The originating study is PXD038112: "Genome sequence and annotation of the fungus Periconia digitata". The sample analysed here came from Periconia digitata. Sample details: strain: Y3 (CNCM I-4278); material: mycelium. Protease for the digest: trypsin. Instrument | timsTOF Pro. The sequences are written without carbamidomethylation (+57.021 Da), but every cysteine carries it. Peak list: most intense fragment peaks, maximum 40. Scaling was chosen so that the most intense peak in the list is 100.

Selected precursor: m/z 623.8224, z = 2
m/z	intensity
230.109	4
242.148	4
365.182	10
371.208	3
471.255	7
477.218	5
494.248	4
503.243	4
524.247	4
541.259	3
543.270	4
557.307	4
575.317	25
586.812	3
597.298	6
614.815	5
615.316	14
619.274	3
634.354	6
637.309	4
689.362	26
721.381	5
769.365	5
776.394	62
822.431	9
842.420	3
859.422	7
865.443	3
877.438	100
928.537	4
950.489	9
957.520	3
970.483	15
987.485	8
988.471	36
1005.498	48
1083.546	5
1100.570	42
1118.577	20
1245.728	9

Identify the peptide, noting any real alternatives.
GALQTSNPISMK [firm]

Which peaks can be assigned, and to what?
b3	242.148
y3	365.182
b5	471.255
y9-18^2	494.248
b6-17	541.259
y5-18	557.307
y5	575.317
prec-18^2	614.815
y6	689.362
y7	776.394
y8-18	859.422
b9-17	865.443
y8	877.438
y9-18	987.485
y9-17	988.471
y9	1005.498
y10-18	1100.570
y10	1118.577

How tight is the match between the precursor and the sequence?
The calculated m/z equals 623.8266; accordingly, the error equals -6.8 ppm.

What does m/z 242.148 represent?
Ion: b3. m/z: 242.148. Corresponds to the first 3 residues (GAL), charge 1+.